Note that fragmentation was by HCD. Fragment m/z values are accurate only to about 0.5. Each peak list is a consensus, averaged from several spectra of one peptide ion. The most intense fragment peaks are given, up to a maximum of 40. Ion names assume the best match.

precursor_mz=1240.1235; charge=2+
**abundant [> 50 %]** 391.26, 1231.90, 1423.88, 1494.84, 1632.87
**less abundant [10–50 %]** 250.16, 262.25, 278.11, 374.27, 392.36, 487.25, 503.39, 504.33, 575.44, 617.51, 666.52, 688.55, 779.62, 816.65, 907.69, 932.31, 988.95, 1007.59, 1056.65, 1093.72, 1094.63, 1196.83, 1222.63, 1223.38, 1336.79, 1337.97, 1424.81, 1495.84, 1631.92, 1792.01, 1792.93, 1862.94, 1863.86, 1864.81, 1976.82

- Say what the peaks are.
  [(262.25, "y2"), (503.39, "y4"), (666.52, "y5"), (779.62, "y6"), (907.69, "y7"), (1093.72, "y9"), (1222.63, "y10"), (1336.79, "y11"), (1423.88, "y12"), (1494.84, "y13"), (1631.92, "y14"), (816.65, "y14^2+"), (1792.01, "y15"), (1862.94, "y16"), (932.31, "y16^2+"), (278.11, "b2"), (391.26, "b3"), (504.33, "b4"), (617.51, "b5"), (688.55, "b6"), (1056.65, "b9"), (374.27, "b3-NH3"), (487.25, "b4-NH3"), (250.16, "a2"), (988.95, "y17^2+ or b17^2+"), (392.36, "b3 M+1"), (1094.63, "y9 M+1"), (1337.97, "y11 M+1"), (1424.81, "y12 M+1"), (1495.84, "y13 M+1"), (1632.87, "y14 M+1"), (1792.93, "y15 M+1"), (1863.86, "y16 M+1")]

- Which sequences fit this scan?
  NYLLLAC[Carbamidomethyl]HASNESVQLYQLSR (0.99)

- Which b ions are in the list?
  b2, b3, b4, b5, b6 and b9.

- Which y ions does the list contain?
  y2, y4, y5, y6, y7, y9, y10, y11, y12, y13, y14, y15 and y16.